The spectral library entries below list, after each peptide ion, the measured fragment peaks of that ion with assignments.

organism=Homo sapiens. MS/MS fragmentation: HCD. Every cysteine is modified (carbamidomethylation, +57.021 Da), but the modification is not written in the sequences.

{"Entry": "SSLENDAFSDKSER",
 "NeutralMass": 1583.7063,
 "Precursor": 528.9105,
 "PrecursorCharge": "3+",
 "m_z": [110.0717, 120.0810, 129.0567, 129.0661, 129.1023, 135.0026, 141.1020, 147.0767, 155.1188, 157.0614, 158.0920, 169.0975, 173.1291, 175.0718, 175.1194, 183.1129, 185.0930, 185.1292, 187.0022, 195.1140, 201.1234, 207.0250, 213.1239, 215.1394, 226.2872, 230.0769, 237.1241, 242.1491, 243.1350, 254.1509, 265.7871, 270.1455, 282.1464, 288.3108, 294.9524, 301.1154, 341.1077, 358.0046, 366.9789, 376.1953, 379.7108, 384.1902, 391.1946, 426.2471, 442.9651, 444.2569, 448.7347, 454.7340, 456.9527, 457.0669, 487.2525, 488.7673, 489.2788, 507.2668, 511.2743, 511.7763, 519.2085, 519.2876, 533.2764, 570.2997, 584.7657, 590.3254, 634.3154, 640.2847, 649.2859, 661.3680, 683.3857, 705.8374, 721.3501, 758.4166, 845.4473, 868.4156, 896.4649, 939.4551, 944.4844, 1344.2765],
 "abundance": [9, 11, 5, 57, 19, 3, 4, 72, 5, 5, 4, 10, 30, 58, 29, 5, 4, 23, 4, 8, 7, 8, 21, 30, 3, 7, 23, 7, 33, 11, 4, 77, 36, 4, 39, 10, 10, 8, 7, 22, 28, 6, 24, 17, 5, 11, 18, 6, 5, 7, 8, 8, 32, 6, 7, 10, 5, 31, 7, 44, 26, 46, 9, 19, 39, 33, 8, 39, 39, 100, 53, 35, 5, 22, 7, 7],
 "ann": ["", "immonium F", "", "", "", "", "", "a2", "", "b2-H2O", "y1-NH3", "", "", "b2", "y1", "", "", "", "", "", "", "", "", "", "", "", "", "", "", "", "", "b3-H2O", "", "", "", "int. NDA", "", "", "", "", "", "", "y3", "", "", "", "", "", "", "", "", "", "", "", "", "", "", "y4", "", "", "y10 2+", "", "y5", "y11-H2O 2+", "y11 2+", "", "", "y12 2+", "y6", "", "", "y7", "", "y8", "", ""]}
Conf.: 99%

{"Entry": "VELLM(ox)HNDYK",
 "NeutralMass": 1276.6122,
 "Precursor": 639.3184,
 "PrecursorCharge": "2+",
 "m_z": [110.0718, 118.2764, 120.0811, 129.1027, 130.0868, 134.7855, 136.0762, 136.0844, 147.1136, 147.1225, 157.0971, 175.1075, 175.1208, 185.0925, 185.1658, 199.1807, 201.1243, 203.1030, 209.0927, 215.1390, 227.0670, 227.1027, 227.1760, 229.1194, 233.1296, 240.1361, 247.4058, 249.1595, 261.1256, 277.0632, 294.9526, 310.1778, 324.7018, 330.1487, 342.2029, 346.3360, 348.1581, 367.1374, 375.1696, 436.7220, 450.1747, 495.7608, 525.2589, 539.2477, 567.3624, 571.9572, 580.7723, 589.7847, 598.8057, 607.3173, 634.3190, 676.3085, 683.8463, 696.3929, 740.3462, 742.3293, 759.3456, 808.9041, 809.4049, 813.8873, 823.3423, 840.4093, 844.4654, 845.4790, 857.4143, 857.9332, 872.4230, 904.4553, 936.4282, 968.4527, 985.5119, 1032.4973, 1049.5143, 1196.6108, 1267.6344],
 "abundance": [19, 3, 20, 49, 39, 3, 38, 4, 46, 4, 10, 9, 9, 11, 7, 5, 71, 6, 5, 5, 6, 9, 5, 100, 12, 8, 4, 5, 10, 4, 7, 72, 5, 7, 34, 5, 8, 8, 8, 6, 6, 6, 48, 8, 27, 10, 5, 10, 7, 18, 10, 38, 10, 21, 8, 7, 21, 7, 10, 7, 30, 8, 7, 10, 16, 24, 28, 22, 26, 26, 22, 7, 35, 8, 12],
 "ann": ["immonium H", "", "", "y1-H2O", "y1-NH3", "", "immonium Y", "", "y1", "", "", "", "", "", "", "int. LL-CO", "a2", "", "", "", "", "", "int. LL", "b2", "", "", "", "", "int. LM(ox)", "", "", "y2", "", "", "b3", "", "", "int. HND", "", "", "", "", "y8 2+", "y4", "", "", "y9-H2O 2+", "y9 2+", "", "parent-CH4SO 2+", "", "y5", "", "", "", "", "y6-CH4SO", "", "", "", "y6", "", "", "", "", "", "", "b8-CH4SO", "y7", "b8", "y8-CH4SO", "", "y8", "", ""]}
Conf.: 99%

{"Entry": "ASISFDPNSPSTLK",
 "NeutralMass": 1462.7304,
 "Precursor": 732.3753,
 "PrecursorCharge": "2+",
 "m_z": [101.0712, 102.0554, 104.0532, 110.0716, 120.0810, 129.1024, 130.0866, 131.0815, 133.0429, 136.0757, 141.0661, 143.1182, 147.1128, 157.0972, 159.0767, 171.0768, 172.1157, 173.1287, 175.1190, 177.1019, 183.1127, 185.0554, 185.0917, 187.0713, 201.1232, 207.1127, 212.1033, 215.1392, 217.1366, 226.1549, 227.1031, 229.1178, 235.1062, 242.0772, 242.1862, 244.1654, 245.1271, 248.1387, 254.1496, 260.1971, 261.1238, 263.1024, 268.1293, 270.1465, 272.1618, 286.1393, 288.1552, 299.1364, 341.1821, 350.1346, 357.1567, 359.1926, 361.2448, 375.1668, 380.1720, 414.1605, 422.2324, 445.2563, 463.2178, 478.2733, 545.3300, 546.3467, 546.7811, 563.3079, 574.2989, 610.3273, 616.2854, 632.3623, 645.3337, 661.3227, 679.3456, 697.3571, 700.3649, 711.3643, 722.8685, 723.3664, 729.3776, 746.4086, 758.4121, 816.3953, 825.4333, 843.4569, 846.4458, 847.4339, 877.4008, 905.4841, 940.4688, 945.4641, 958.4852, 990.4842, 994.5048, 1005.5322, 1065.5490, 1073.5459, 1077.5361, 1078.5262, 1091.5526, 1105.5525, 1192.5836, 1219.6643],
 "abundance": [6, 7, 4, 12, 21, 75, 9, 5, 3, 8, 5, 5, 16, 5, 14, 4, 5, 14, 12, 6, 5, 3, 4, 4, 24, 13, 5, 4, 23, 4, 4, 9, 9, 3, 4, 6, 5, 4, 28, 4, 4, 4, 3, 5, 5, 4, 4, 8, 12, 10, 5, 9, 3, 5, 3, 3, 9, 5, 3, 4, 33, 6, 3, 4, 4, 5, 3, 14, 10, 3, 4, 4, 6, 4, 4, 5, 4, 7, 7, 3, 8, 100, 3, 5, 9, 4, 3, 3, 26, 5, 5, 5, 3, 4, 8, 4, 27, 18, 29, 3],
 "ann": ["", "", "", "", "immonium F", "y1-H2O", "y1-NH3", "a2", "", "", "b2-H2O", "", "y1", "int. SP-CO", "b2", "", "", "int. SI-CO", "", "", "int. SI-H2O", "", "int. SP", "", "int. SI", "int. SF-CO", "int. PN", "int. TL", "", "", "", "", "int. SF", "", "y2-H2O", "a3", "", "", "b3-H2O", "y2", "", "int. FD", "int. PST-H2O", "int. SIS-H2O", "b3", "int. PST", "int. SIS", "int. PNS", "b4-H2O", "int. SFD", "", "b4", "y3", "", "", "int. DPNS", "y8 2+", "", "int. ISFD", "", "y5", "", "", "", "", "", "", "y6", "", "", "", "", "", "", "", "parent-H2O 2+", "y7-NH3", "y7", "", "", "", "y8", "", "", "", "", "y9-H2O", "", "y9", "", "", "", "", "", "", "", "", "y10", "y11", ""]}
Conf.: 99%

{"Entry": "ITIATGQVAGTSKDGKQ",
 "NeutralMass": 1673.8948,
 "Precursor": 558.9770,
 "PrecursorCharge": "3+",
 "m_z": [129.6669, 142.1225, 145.0973, 153.7862, 164.2838, 185.6644, 187.1443, 197.1288, 215.1389, 279.0141, 310.2136, 334.6925, 343.6130, 368.9695, 369.2131, 399.2550, 403.8615, 403.9095, 447.2308, 449.2063, 457.2482, 481.5934, 481.9299, 483.2355, 487.6006, 487.9339, 491.2489, 495.7719, 527.2205, 528.7711, 546.9675, 552.9714, 588.3100, 638.3127, 638.8330, 640.3249, 665.3533, 674.3527, 674.8539, 711.3921, 730.8953, 752.3172, 774.4114, 781.4183, 781.9224, 786.9140, 820.4248, 891.4644, 991.5726, 1270.6029, 1384.0118, 1399.6500, 1521.6943, 1571.0964],
 "abundance": [2, 3, 2, 2, 2, 2, 32, 9, 46, 2, 22, 2, 2, 3, 3, 3, 3, 5, 3, 3, 3, 11, 13, 2, 9, 11, 14, 4, 3, 16, 3, 14, 38, 8, 66, 3, 5, 82, 84, 3, 100, 3, 3, 37, 43, 10, 4, 12, 4, 3, 3, 4, 4, 4],
 "ann": ["", "", "", "", "", "", "a2", "b2-H2O", "b2", "", "b3-H2O", "", "", "", "", "", "", "", "", "", "", "", "", "", "y15 3+", "y15 3+ isotope", "", "y10 2+", "", "", "", "parent-H2O 3+", "y12 2+", "", "y13 2+", "", "y14-H2O 2+", "y14 2+", "y14 2+ isotope", "", "y15 2+", "", "", "y16 2+", "y16 2+ isotope", "", "y8", "y9", "", "", "", "", "", ""]}
Conf.: 90%

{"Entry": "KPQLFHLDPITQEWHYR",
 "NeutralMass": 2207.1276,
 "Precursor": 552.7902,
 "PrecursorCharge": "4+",
 "m_z": [110.0719, 120.0813, 129.1027, 136.0760, 159.0921, 175.1196, 183.1133, 183.1497, 209.1289, 211.1446, 213.0874, 226.1193, 226.1548, 229.1189, 230.1142, 238.1244, 258.1092, 262.1514, 285.1352, 294.1811, 312.1944, 322.6511, 326.1714, 331.1643, 338.1830, 339.2000, 353.7068, 359.1570, 362.2192, 366.1782, 367.7035, 376.2173, 386.6795, 398.2175, 410.5414, 418.7596, 426.2253, 427.2220, 432.7603, 440.2515, 467.2983, 475.2429, 481.2678, 481.7613, 483.7155, 486.2682, 490.2728, 510.2392, 513.2481, 521.2693, 538.8000, 548.5353, 548.7849, 566.7781, 569.2883, 581.3464, 595.3452, 597.3455, 606.3017, 606.7986, 614.3677, 615.3046, 623.3314, 626.3304, 636.8607, 645.8648, 658.3738, 661.3221, 672.8209, 694.0202, 709.8978, 729.3661, 733.4158, 734.4053, 736.4106, 737.3564, 751.4269, 754.3953, 755.4086, 765.9036, 772.3553, 774.4211, 774.9123, 790.3651, 797.8921, 798.3978, 833.4305, 851.4436, 871.4245, 892.4332, 901.4041, 918.4244, 927.9664, 962.5190, 979.5409, 1001.4619, 1002.4427, 1019.4713, 1132.5471, 1229.6122],
 "abundance": [39, 18, 46, 6, 37, 21, 5, 49, 5, 19, 5, 20, 13, 5, 12, 10, 4, 7, 8, 10, 10, 11, 8, 20, 59, 10, 7, 9, 12, 12, 9, 29, 6, 6, 10, 5, 19, 4, 9, 5, 5, 98, 8, 26, 4, 7, 92, 28, 11, 6, 14, 19, 21, 6, 10, 6, 15, 9, 8, 11, 37, 100, 13, 11, 14, 7, 4, 81, 27, 14, 7, 14, 6, 9, 12, 6, 46, 5, 14, 5, 5, 14, 9, 55, 4, 6, 4, 45, 5, 5, 7, 32, 5, 6, 21, 4, 6, 69, 6, 12],
 "ann": ["immonium H", "immonium F", "", "immonium Y", "immonium W", "y1", "", "int. PI-CO", "b2-NH3", "int. PI", "int. DP", "int. PQ", "b2", "int. LD", "int. TQ", "y3 2+", "int. QE", "", "int. FH", "int. PIT-H2O", "int. PIT", "y4-NH3 2+", "int. LDP", "y4 2+", "y2", "", "", "int. TQE", "", "int. HLD", "b6-NH3 2+", "b6 2+", "y5-H2O 2+", "int. LFH", "y9 3+", "", "", "int. DPIT", "b7 2+", "int. PITQ", "b4", "y3", "b8-H2O 2+", "b8-NH3 2+", "", "", "b8 2+", "y7 2+", "int. FHLD", "", "b9 2+", "parent-NH3 4+", "parent-NH3 4+ isotope", "y8 2+", "", "", "b10 2+", "b5-NH3", "y9-H2O 2+", "y9-NH3 2+", "b5", "y9 2+", "int. PQLFH", "", "b11-H2O 2+", "b11 2+", "", "y4", "y10 2+", "y16 3+", "b12 2+", "y11 2+", "b6-H2O", "b6-NH3", "int. PQLFHL", "", "b6", "", "", "b13-NH3 2+", "y5-H2O", "b13 2+", "", "y5", "y12 2+", "y12 2+ isotope", "", "", "y13 2+", "", "y6-NH3", "y6", "y14 2+", "b8-NH3", "b8", "y7-H2O", "y7-NH3", "y7", "y8", "y9"]}
Conf.: 99%

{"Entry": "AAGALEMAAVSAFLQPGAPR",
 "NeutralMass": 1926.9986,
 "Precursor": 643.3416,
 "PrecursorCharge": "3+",
 "m_z": [115.0869, 120.0814, 143.0815, 155.0820, 175.1197, 200.1033, 212.1399, 226.1188, 233.1653, 242.1501, 243.1462, 249.1459, 255.1464, 261.1606, 271.1405, 272.1723, 306.1448, 343.2095, 384.2249, 389.2188, 392.9930, 400.2311, 419.2305, 497.2847, 513.2646, 547.2886, 607.3351, 608.3188, 625.3440, 715.3447, 738.4299, 784.3626, 786.3850, 855.4058, 885.4850, 887.4668, 926.4348, 954.4697, 956.5090, 972.4873, 1025.5178, 1043.5470, 1044.5332, 1190.5840],
 "abundance": [1, 23, 2, 2, 2, 3, 1, 2, 3, 7, 2, 3, 2, 3, 4, 12, 4, 3, 2, 1, 3, 9, 2, 100, 3, 1, 3, 7, 23, 4, 11, 2, 7, 2, 11, 2, 4, 3, 3, 2, 6, 5, 4, 4],
 "ann": ["a2", "immonium F", "b2", "int. PG", "y1", "b3", "", "int. QP", "int. FL-CO", "int. LQ", "a4", "y5 2+", "y2-NH3", "int. FL", "b4", "y2", "int. SAF", "y3", "b5", "int. FLQ", "", "y4", "int. SAFL", "y5", "b6", "", "y12 2+", "y6-NH3", "y6", "b8", "y7", "", "b9", "", "y8", "", "", "b11-H2O", "", "b11", "b12-H2O", "", "", "b13"]}
Conf.: 99%